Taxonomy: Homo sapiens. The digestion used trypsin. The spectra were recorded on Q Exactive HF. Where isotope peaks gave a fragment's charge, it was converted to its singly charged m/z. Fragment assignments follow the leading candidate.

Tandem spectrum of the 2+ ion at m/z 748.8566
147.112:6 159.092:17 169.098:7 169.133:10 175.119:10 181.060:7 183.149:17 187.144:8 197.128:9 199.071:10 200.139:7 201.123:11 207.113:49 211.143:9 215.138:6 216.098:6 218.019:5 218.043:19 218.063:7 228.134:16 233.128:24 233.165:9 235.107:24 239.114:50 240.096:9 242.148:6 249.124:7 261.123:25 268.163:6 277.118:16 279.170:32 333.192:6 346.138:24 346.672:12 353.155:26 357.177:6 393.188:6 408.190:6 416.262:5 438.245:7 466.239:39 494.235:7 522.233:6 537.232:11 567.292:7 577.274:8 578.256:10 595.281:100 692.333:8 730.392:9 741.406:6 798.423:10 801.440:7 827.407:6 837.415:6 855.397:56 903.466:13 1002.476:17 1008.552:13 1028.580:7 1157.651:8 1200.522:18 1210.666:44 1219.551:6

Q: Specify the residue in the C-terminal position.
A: L/I, that is, leucine or isoleucine.

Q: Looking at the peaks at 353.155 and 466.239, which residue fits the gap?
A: The interval measures 113.084 and matches leucine or isoleucine (L/I), residue mass 113.084.

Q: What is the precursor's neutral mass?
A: 1495.699 Da = 2 × (m/z − 1.00728).

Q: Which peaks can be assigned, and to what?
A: 279.170 is y2, 239.114 is b2, 353.155 is b3, 466.239 is b4, 595.281 is b5, 692.333 is b6, 346.672 is b6++, 855.397 is b7, 1002.476 is b8, 577.274 is b5-H2O, 578.256 is b5-NH3, 1200.522 is b10-H2O, 438.245 is a4, 827.407 is a7, 357.177 is internal NLE, 408.190 is internal PYF, 494.235 is internal HNLE, 537.232 is internal EPYF

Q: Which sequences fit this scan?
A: THNLEPYFESFI, secure, 99%

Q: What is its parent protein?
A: Keratin, type II cytoskeletal 1 (KRT1, P04264), residues 224 to 235.

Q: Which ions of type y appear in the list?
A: y2.

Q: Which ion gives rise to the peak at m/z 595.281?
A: At m/z 595.281: b5, corresponding to the first 5 residues (THNLE), charge 1+.